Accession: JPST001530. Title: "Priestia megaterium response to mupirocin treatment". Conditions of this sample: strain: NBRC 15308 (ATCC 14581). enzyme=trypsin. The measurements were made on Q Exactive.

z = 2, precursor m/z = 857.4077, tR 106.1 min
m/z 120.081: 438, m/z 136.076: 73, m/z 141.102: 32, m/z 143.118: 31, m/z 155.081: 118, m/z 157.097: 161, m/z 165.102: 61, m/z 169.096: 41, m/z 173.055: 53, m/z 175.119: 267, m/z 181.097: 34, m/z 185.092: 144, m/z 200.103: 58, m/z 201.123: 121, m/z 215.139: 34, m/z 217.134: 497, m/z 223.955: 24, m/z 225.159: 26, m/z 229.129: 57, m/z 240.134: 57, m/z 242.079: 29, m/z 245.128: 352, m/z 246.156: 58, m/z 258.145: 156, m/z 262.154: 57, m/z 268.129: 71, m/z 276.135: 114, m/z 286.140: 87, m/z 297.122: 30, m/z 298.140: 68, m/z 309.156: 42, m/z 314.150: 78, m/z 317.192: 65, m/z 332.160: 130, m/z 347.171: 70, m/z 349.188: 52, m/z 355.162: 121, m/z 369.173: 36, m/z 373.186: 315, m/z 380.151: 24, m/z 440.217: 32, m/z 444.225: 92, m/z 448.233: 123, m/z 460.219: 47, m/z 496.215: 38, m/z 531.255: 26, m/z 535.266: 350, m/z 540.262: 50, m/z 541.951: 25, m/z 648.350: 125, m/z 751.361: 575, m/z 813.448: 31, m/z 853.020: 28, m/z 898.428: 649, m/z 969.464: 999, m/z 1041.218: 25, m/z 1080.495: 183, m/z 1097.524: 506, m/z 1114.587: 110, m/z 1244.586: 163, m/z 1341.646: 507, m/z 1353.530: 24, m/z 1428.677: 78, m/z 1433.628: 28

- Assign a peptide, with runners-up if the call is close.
  1. DGISPFQAFCISMAAR, confident, 99%

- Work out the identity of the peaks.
  120.081  imm F
157.097  int. SP-CO
173.055  b2
175.119  y1
185.092  int. SP
200.103  int. QA
201.123  int. IS
217.134  int. PF-CO
229.129  y2-NH3
245.128  int. PF
246.156  y2
258.145  a3
268.129  b3-H2O
276.135  int. FQ
286.140  b3
314.150  int. SPF-H2O
317.192  y3
332.160  int. SPF
347.171  int. FQA
355.162  b4-H2O
373.186  int. PFQ
444.225  int. PFQA
448.233  y4
460.219  int. SPFQ
535.266  y5
540.262  y10-H2O 2+
648.350  y6
751.361  y7
898.428  y8
969.464  y9
1080.495  y10-NH3
1097.524  y10
1244.586  y11
1341.646  y12
1428.677  y13

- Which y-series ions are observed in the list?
  y1, y2, y3, y4, y5, y6, y7, y8, y9, y10, y11, y12 and y13.

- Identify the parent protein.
  Alanine/glycine:cation symporter family protein (ShirakiTB12_39250, A0AAX6BP11), residues 61 to 76 (shared; other genes: 4).

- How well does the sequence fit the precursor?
  Error -0.4 ppm vs. calculated m/z 857.4080.

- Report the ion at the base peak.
  m/z 969.464 is assigned as y9, that is, the last 9 residues (AFCISMAAR), charge 1+.